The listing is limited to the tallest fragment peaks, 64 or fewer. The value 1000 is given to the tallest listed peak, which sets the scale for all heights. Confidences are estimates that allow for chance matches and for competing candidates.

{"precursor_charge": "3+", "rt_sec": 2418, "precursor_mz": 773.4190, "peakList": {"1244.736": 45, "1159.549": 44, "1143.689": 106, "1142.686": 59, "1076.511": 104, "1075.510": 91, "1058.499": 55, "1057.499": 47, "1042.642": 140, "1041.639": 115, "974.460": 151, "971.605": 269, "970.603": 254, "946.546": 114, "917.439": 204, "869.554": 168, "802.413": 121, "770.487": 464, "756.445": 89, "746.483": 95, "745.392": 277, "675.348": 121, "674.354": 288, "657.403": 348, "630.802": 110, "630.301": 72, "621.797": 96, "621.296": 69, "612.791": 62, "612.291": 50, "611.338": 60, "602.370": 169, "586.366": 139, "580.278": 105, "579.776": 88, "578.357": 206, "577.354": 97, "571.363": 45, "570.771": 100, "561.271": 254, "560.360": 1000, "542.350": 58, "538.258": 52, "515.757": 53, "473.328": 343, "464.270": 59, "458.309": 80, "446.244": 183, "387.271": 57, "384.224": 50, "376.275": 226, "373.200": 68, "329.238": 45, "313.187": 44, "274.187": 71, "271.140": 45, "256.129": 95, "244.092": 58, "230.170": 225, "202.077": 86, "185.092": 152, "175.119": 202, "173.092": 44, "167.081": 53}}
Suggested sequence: (+229.16)-TN(+0.98)DIAGDGTTTATVLAQAIVR - 98%
Calculated monoisotopic mass: 2317.2328 Da
Precursor mass error: +1.0 ppm
Bonds covered: 19 of 20
Measured neutral mass: 2317.235 Da
Stretches of unproven order: T1-N2
Labelled peaks:
173.092 → int TA
175.119 → y1
230.170 → tag ion
244.092 → int AGD
271.140 → int AQA
274.187 → y2
313.187 → int LAQ
384.224 → int LAQA
387.271 → y3
446.244 → b2
458.309 → y4
561.271 → b3
586.366 → y5
657.403 → y6
674.354 → b4
745.392 → b5
770.487 → y7
802.413 → b6
869.554 → y8
917.439 → b7
970.603 → y9
971.605 → y9 13C
974.460 → b8
1041.639 → y10
1042.642 → y10 13C
1057.499 → b9-18
1058.499 → b9-18 13C
1075.510 → b9
1076.511 → b9 13C
1142.686 → y11

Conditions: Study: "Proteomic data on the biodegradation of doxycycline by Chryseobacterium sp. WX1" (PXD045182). Sample source (organism): Chryseobacterium sp. P567. Conditions of this sample: strain: WX1; material: cells; time: 24 h; medium: doxycycline degradation medium. The protease here was trypsin. Recorded with HCD fragmentation (instrument: Orbitrap Exploris 480).